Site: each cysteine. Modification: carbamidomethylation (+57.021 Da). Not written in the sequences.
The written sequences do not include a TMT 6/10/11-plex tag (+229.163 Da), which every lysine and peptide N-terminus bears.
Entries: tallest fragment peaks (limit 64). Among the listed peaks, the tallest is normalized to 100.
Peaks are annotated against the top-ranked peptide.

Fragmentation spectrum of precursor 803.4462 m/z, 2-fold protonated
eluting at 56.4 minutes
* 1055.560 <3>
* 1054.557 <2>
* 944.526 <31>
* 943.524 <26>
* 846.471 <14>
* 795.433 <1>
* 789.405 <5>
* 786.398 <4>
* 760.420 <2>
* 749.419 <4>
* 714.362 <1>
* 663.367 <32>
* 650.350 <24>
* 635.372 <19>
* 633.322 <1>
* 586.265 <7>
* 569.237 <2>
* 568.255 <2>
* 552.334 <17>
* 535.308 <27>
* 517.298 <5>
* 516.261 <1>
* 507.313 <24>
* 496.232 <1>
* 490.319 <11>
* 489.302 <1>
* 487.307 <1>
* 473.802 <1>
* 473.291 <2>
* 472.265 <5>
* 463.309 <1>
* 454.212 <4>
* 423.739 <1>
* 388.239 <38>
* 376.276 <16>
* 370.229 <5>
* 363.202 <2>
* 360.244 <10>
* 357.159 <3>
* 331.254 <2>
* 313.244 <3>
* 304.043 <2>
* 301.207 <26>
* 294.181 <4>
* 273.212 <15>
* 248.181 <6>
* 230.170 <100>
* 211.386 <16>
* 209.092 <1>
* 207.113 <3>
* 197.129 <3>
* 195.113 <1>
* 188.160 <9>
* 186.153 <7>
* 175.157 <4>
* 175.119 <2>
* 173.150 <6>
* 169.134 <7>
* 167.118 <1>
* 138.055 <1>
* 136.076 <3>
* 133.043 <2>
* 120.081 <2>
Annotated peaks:
y1 376.276
y2 490.319
y3 650.350
y4 749.419
y5 846.471
y5(2+) 423.739
y6 943.524
y6(2+) 472.265
b1 301.207
b2 388.239
b3 535.308
b4 663.367
b5 760.420
y2-NH3 473.291
y3-NH3 633.322
y7-NH3 1054.557
b2-H2O 370.229
b3-H2O 517.298
a1 273.212
a2 360.244
a3 507.313
a4 635.372
int(PP-CO) 167.118
int(PV-CO) 169.134
int(PP) 195.113
int(PV) 197.129
int(PPV) 294.181
int(PVC) 357.159
int(PPVC) 454.212
int(PPVCN) 568.255
imm. F 120.081
imm. C(cam) 133.043
intact tag 230.170
y6 13C 944.526
Putative peptide: ASFQPPVCNK (0.99)
PTMs: only the fixed ones
Molecular formula: C66[13C]8H118N16[15N]2O19S
Precursor mass error: +1.7 ppm
Bonds covered: 9 of 9
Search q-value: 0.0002
From protein: 3-hydroxyanthranilate 3,4-dioxygenase (Haao, Q78JT3)
Residues: 16-25
Observed mass: 1604.878 Da
Order not shown by the fragments: none

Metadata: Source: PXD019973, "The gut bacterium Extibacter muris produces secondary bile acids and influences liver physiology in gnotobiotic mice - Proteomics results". The biological source of the sample is Mus musculus. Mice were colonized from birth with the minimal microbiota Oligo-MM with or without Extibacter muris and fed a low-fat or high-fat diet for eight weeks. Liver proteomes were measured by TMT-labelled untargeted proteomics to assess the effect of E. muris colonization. Protease: trypsin. Recorded on Q Exactive HF.